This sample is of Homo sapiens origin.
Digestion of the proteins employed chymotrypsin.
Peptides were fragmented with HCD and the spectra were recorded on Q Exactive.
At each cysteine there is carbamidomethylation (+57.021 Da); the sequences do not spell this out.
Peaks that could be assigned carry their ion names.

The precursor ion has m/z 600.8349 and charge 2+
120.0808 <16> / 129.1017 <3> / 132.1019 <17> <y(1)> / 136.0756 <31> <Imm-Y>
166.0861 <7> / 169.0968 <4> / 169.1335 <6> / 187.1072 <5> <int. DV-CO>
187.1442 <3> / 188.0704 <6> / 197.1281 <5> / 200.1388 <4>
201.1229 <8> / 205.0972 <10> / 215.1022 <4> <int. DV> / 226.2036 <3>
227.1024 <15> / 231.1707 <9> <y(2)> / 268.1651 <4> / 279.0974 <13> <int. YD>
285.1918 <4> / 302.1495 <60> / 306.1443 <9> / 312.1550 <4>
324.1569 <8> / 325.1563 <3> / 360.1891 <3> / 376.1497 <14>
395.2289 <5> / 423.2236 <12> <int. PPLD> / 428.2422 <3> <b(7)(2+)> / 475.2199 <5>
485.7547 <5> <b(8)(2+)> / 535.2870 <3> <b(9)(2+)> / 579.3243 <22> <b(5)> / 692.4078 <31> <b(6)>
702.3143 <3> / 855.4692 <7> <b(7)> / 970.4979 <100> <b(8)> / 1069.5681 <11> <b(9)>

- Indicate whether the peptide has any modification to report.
  No.

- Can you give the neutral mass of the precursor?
  The expression (m/z − 1.00728) × 2 evaluates to 1199.655 Da.

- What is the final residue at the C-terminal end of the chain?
  L/I, leucine or isoleucine.

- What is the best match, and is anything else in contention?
  RPPLDIYDVL (prob. 99%)

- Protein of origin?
  Nucleolar protein 6 (NOL6, Q9H6R4), residues 1002 to 1011.

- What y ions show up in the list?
  y1 and y2.

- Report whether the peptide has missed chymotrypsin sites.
  Cleavage did not occur after L4 and Y7; the total is 2.